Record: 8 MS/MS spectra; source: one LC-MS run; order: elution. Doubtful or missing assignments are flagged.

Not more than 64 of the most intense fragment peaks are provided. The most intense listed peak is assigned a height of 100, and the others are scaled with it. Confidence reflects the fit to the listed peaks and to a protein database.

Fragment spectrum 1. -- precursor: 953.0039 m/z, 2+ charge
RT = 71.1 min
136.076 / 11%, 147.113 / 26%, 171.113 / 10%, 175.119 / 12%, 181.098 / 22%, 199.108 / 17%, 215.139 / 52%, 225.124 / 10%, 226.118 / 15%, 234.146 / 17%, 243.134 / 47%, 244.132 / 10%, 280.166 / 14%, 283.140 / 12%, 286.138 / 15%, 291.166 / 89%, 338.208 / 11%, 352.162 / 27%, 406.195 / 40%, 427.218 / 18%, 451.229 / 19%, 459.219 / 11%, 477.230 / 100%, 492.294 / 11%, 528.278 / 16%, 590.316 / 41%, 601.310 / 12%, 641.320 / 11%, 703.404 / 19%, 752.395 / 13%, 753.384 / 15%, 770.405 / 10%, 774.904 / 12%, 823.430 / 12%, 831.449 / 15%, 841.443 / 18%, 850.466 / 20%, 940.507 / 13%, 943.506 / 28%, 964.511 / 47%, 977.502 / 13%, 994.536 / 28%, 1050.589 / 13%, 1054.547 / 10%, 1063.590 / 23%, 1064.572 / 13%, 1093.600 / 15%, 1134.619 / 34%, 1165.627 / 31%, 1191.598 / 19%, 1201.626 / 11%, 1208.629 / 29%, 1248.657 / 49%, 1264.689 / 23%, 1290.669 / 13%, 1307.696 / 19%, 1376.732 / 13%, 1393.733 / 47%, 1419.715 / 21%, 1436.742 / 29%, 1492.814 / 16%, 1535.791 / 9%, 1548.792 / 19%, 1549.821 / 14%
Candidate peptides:
1) ELLGDKNAVNFLIADGSK via the M+1 peak (90%)
Chemical formula: C84H138N22O28; Share of listed intensity explained: 61%
Ions assigned:
  147.113 y1
  234.146 y2
  291.166 y3
  406.195 y4
  477.230 y5
  590.316 y6
  703.404 y7
  850.466 y8
  964.511 y9
  1063.590 y10
  1134.619 y11
  1248.657 y12
  1376.732 y13
  1548.792 y15
  774.904 y15++
  831.449 y16++
  243.134 b2
  770.405 b7
  841.443 b8
  940.507 b9
  1054.547 b10
  1201.626 b11
  601.310 b11++
  459.219 y5-H2O
  225.124 b2-H2O
  338.208 b3-H2O
  752.395 b7-H2O
  753.384 b7-NH3
  823.430 b8-H2O
  215.139 a2
  943.506 prec-H2O++
  171.113 int(LG)
  244.132 int(DK)
  286.138 int(LGD)

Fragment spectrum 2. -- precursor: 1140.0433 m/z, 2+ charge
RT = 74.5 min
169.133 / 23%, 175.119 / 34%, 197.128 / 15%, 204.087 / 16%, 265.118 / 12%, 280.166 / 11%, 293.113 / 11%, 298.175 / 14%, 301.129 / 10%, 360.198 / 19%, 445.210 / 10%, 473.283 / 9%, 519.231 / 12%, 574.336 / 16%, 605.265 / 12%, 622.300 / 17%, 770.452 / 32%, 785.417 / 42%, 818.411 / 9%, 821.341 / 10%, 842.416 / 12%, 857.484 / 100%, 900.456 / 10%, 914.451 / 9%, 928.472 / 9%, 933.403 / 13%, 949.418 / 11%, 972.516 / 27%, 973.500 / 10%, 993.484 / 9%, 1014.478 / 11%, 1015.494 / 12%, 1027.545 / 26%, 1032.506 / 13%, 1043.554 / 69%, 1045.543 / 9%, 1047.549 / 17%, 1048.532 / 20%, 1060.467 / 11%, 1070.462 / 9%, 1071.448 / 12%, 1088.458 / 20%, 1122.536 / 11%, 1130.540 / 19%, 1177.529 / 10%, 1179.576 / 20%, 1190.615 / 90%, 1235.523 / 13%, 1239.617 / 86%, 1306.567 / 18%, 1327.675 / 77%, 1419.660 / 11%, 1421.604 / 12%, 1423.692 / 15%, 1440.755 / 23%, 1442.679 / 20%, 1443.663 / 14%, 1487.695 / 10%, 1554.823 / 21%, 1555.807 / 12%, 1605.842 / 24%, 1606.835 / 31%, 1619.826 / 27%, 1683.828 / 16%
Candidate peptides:
1) EYMGGWNLHFADSPVTINAR via the M+1 peak (99%)
Chemical formula: C102H148N28O30S; Share of listed intensity explained: 54%
Ions assigned:
  175.119 y1
  360.198 y3
  473.283 y4
  574.336 y5
  770.452 y7
  857.484 y8
  972.516 y9
  1043.554 y10
  1190.615 y11
  1327.675 y12
  1440.755 y13
  993.484 y18++
  293.113 b2
  1088.458 b9
  1235.523 b10
  1306.567 b11
  1421.604 b12
  933.403 b8-H2O
  1070.462 b9-H2O
  1071.448 b9-NH3
  265.118 a2
  1060.467 a9
  1130.540 prec-H2O++
  169.133 int(PV-CO)
  197.128 int(PV)
  280.166 int(PVT-H2O)
  298.175 int(PVT)
  301.129 int(WN)

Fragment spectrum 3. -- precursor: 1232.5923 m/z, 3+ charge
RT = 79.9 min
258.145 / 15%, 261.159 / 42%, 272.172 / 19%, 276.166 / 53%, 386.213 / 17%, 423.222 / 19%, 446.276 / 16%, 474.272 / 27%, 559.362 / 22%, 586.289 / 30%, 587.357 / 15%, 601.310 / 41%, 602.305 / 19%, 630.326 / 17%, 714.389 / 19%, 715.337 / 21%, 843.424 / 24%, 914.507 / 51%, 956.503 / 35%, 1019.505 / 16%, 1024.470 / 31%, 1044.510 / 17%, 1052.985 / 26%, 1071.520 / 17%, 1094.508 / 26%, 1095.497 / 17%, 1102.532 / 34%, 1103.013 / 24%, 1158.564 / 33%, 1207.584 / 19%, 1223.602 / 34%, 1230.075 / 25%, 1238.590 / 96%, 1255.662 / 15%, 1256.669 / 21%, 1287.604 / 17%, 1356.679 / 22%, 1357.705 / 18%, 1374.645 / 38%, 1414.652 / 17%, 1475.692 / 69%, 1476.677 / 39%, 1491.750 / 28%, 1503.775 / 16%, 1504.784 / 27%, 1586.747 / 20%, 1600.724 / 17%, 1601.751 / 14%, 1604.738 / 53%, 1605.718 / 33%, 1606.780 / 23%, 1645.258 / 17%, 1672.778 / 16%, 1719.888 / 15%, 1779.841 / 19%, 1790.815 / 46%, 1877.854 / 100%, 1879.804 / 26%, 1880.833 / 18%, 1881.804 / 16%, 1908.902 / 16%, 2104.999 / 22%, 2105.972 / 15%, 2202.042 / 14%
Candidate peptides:
1) DGNAM(ox)LWDLNEGKHLYTLDGGGIINSLC(cam)FSPNR via the M+2 peak (55%)
Ions assigned:
  386.213 y3
  1094.508 y9
  1207.584 y10
  1491.750 y14
  1606.780 y15
  1719.888 y16
  1044.510 b18++
  602.305 y5-H2O

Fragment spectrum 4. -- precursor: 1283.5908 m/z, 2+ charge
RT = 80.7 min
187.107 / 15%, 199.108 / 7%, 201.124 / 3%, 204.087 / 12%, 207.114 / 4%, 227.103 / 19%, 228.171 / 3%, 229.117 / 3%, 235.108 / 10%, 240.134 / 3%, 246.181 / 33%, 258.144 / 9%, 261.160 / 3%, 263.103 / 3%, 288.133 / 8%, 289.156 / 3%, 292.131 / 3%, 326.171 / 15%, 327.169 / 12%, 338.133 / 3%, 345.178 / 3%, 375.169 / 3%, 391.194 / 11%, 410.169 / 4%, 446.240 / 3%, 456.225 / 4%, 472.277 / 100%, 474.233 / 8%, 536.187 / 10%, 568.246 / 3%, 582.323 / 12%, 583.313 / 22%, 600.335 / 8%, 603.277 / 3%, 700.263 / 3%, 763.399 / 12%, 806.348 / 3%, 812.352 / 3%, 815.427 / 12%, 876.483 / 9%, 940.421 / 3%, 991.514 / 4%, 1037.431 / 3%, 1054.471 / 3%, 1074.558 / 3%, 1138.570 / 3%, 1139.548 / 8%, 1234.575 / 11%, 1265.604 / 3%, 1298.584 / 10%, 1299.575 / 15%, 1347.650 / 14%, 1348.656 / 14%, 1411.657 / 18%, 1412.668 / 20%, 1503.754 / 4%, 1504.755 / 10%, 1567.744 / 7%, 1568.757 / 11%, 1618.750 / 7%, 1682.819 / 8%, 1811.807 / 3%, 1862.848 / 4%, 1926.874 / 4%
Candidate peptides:
1) SVASFFDEN(deam)GVLC(cam)M(ox)DLYQPEVK via the M+1 peak (55%)
2) SVASFFDENGVLC(cam)M(ox)DLYQPEVK via the M+2 peak (30%)
Either deamidation, or the instrument picked a heavier isotope.
Ions assigned for the first candidate:
  246.181 y2
  472.277 y4
  600.335 y5
  763.399 y6
  876.483 y7
  991.514 y8
  1298.584 y10
  1411.657 y11
  1567.744 y13
  1811.807 y15
  1926.874 y16
  187.107 b2
  258.144 b3
  345.178 b4
  228.171 y2-H2O
  582.323 y5-H2O
  583.313 y5-NH3
  1234.575 y10-CH4SO
  1503.754 y13-CH4SO
  1862.848 y16-CH4SO
  240.134 b3-H2O
  327.169 b4-H2O
  474.233 b5-H2O
  1037.431 b10-H2O
  199.108 int(PE-CO)
  201.124 int(DL-CO)
  207.114 int(SF-CO)
  227.103 int(PE)
  229.117 int(DL)
  235.108 int(SF)
  263.103 int(FD)
  292.131 int(YQ)
  326.171 int(PEV)
  410.169 int(FFD)
  536.187 int(LC(cam)M(ox)D)
  1412.668 y11 13C
  1504.755 y13-CH4SO 13C
  1568.757 y13 13C

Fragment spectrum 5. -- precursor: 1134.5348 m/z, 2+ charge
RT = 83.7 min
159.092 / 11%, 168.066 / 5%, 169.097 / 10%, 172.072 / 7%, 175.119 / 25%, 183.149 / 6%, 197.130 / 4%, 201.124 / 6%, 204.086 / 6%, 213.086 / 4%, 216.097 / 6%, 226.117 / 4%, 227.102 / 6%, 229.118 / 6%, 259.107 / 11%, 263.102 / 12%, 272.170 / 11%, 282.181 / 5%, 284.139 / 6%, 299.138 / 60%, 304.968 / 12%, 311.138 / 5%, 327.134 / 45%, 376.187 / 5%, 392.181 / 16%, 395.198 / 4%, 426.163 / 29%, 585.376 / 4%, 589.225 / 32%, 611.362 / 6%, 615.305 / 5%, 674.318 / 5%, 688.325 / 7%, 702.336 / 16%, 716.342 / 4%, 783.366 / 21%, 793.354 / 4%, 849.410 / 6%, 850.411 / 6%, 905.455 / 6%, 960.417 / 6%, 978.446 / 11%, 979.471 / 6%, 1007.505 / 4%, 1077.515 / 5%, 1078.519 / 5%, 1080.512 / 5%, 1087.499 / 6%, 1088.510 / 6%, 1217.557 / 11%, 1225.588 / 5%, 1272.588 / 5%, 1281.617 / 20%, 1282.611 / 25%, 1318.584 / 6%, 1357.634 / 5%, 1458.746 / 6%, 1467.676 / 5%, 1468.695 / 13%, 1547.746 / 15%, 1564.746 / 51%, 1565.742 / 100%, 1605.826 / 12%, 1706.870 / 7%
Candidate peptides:
1) YYFDIPWGFVEFSHETTK via the M+2 peak (99%)
Chemical formula: C111H144N22O30; Share of listed intensity explained: 55%
Ions assigned:
  615.305 y5
  702.336 y6
  849.410 y7
  978.446 y8
  1077.515 y9
  1281.617 y11
  1467.676 y12
  1564.746 y13
  327.134 b2
  589.225 b4
  299.138 a2
  376.187 int(FDI)
  426.163 int(YFD)
  159.092 immonium W
  850.411 y7 13C
  1078.519 y9 13C
  1282.611 y11 13C
  1565.742 y13 13C

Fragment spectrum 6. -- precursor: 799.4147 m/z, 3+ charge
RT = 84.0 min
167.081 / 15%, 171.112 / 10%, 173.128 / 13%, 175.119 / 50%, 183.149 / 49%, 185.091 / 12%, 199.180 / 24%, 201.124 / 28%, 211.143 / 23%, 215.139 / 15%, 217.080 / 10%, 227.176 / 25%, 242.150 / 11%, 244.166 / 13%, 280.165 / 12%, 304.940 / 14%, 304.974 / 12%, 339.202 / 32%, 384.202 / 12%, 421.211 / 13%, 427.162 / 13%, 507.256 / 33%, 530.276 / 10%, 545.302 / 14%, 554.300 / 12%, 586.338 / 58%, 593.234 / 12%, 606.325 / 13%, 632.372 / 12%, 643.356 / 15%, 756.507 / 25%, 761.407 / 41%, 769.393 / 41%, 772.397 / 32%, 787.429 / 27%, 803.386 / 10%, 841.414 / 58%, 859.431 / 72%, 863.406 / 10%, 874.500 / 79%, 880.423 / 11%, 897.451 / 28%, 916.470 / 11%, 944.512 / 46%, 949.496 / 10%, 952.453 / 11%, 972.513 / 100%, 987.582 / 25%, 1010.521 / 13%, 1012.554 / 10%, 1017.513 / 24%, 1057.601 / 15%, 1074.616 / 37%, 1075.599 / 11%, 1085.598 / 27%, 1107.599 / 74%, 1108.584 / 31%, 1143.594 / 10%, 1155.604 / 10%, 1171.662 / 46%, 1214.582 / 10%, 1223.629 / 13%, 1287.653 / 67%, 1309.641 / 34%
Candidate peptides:
1) RFPELESLISDPLQYVC(cam)TVK via the M+2 peak (99%)
Chemical formula: C108H172N26O33S; Share of listed intensity explained: 58%
Ions assigned:
  507.256 y4
  606.325 y5
  769.393 y6
  897.451 y7
  1010.521 y8
  1107.599 y9
  554.300 y9++
  1309.641 y11
  530.276 b4
  643.356 b5
  772.397 b6
  859.431 b7
  972.513 b8
  1085.598 b9
  1287.653 b11
  944.512 b16++
  880.423 y7-NH3
  545.302 y9-H2O++
  384.202 b3-NH3
  841.414 b7-H2O
  421.211 b7-H2O++
  1155.604 b10-NH3
  1057.601 a9
  173.128 int(SL-CO)
  183.149 int(PL-CO)
  199.180 int(LI-CO)
  201.124 int(SL)
  211.143 int(PL)
  217.080 int(ES)
  227.176 int(LI)
  242.150 int(LQ)
  339.202 int(PLQ)

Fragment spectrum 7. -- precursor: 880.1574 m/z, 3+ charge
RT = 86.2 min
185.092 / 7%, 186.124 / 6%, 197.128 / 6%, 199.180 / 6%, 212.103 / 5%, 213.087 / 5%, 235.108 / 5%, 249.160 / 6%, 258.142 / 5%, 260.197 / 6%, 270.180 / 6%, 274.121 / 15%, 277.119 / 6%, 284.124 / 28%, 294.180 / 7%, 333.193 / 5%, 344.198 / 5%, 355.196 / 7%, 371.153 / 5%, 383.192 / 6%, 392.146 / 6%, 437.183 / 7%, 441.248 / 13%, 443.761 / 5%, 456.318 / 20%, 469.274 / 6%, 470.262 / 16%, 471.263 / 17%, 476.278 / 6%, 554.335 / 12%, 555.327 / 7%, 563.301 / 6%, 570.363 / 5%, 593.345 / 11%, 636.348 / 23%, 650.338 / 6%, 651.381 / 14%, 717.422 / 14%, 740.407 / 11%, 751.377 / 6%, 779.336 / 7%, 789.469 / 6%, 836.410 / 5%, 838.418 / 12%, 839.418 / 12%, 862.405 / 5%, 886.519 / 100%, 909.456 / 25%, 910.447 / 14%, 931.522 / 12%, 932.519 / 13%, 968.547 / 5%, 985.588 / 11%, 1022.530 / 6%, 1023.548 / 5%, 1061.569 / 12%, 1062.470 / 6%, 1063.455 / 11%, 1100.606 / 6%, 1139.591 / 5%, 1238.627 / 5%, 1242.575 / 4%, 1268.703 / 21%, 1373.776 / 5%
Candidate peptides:
1) LGVQALSIGVNGATSPADVPPVFLWK via the M+2 peak (85%)
2) LGVQALSIGVN(deam)GATSPADVPPVFLWK via the M+1 peak (5%)
Either deamidation, or the instrument picked a heavier isotope.
Chemical formula: C123H194N30O34; Share of listed intensity explained: 41%
Ions assigned for the first candidate:
  333.193 y2
  593.345 y4
  789.469 y6
  886.519 y7
  443.761 y7++
  985.588 y8
  1100.606 y9
  1268.703 y11
  270.180 b3
  469.274 b5
  968.547 y8-NH3
  651.381 b7-H2O
  284.124 int(PAD)
  294.180 int(VPP)
  344.198 int(PVF)
  371.153 int(SPAD)
  383.192 int(PADV)
  441.248 int(PPVF)
  554.335 int(PPVFL)

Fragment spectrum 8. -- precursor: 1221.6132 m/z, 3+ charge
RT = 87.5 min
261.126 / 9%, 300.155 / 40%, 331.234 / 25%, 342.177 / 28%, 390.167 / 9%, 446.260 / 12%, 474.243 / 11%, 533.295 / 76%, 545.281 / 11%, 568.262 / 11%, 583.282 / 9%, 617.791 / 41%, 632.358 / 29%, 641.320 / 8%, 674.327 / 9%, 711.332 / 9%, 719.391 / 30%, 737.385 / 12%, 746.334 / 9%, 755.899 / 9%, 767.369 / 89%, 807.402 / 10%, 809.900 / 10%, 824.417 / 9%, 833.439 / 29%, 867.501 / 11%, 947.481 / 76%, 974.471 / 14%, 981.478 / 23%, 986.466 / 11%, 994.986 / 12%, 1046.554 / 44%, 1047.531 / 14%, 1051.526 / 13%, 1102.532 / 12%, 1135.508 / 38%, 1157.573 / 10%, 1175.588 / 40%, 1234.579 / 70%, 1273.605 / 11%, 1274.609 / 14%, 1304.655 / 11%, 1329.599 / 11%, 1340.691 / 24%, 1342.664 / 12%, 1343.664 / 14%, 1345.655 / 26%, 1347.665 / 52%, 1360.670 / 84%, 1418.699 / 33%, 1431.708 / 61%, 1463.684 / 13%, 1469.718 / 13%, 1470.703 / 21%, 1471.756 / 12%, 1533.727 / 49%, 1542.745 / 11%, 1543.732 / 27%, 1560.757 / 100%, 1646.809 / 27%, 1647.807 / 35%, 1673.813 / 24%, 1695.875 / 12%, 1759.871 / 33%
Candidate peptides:
1) LM(ox)EYPRDVDVIADLLN(deam)NIEAGQEVNNSVSDLAK via the M+1 peak (40%)
2) LM(ox)EYPRDVDVIADLLNNIEAGQEVNNSVSDLAK via the M+2 peak (30%)
3) LM(ox)EYPRDVDVIADLLNN(deam)IEAGQEVNNSVSDLAK via the M+1 peak (15%)
Either deamidation, or the instrument picked a heavier isotope.
Ions assigned for the first candidate:
  331.234 y3
  446.260 y4
  533.295 y5
  632.358 y6
  719.391 y7
  833.439 y8
  947.481 y9
  474.243 y9++
  1046.554 y10
  1175.588 y11
  1360.670 y13
  1431.708 y14
  1560.757 y15
  1673.813 y16
  261.126 b2
  390.167 b3
  1135.508 b9
  568.262 b9++
  1234.579 b10
  617.791 b10++
  1347.665 b11
  674.327 b11++
  1418.699 b12
  1533.727 b13
  767.369 b13++
  1646.809 b14
  1759.871 b15
  994.986 b17++
  1051.526 b18++
  1157.573 y11-H2O
  1342.664 y13-H2O
  1343.664 y13-NH3
  1542.745 y15-H2O
  1543.732 y15-NH3
  1469.718 b13-CH4SO
  986.466 b17-NH3++
  1463.684 b26-NH3++
  300.155 int(IAD)
  583.282 int(PRDVD)
  1647.807 b14 13C

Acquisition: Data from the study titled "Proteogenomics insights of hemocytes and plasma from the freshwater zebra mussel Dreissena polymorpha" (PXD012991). Organism: Dreissena polymorpha. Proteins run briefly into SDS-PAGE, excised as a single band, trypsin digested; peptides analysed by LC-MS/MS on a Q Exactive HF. Protein digestion was performed with trypsin.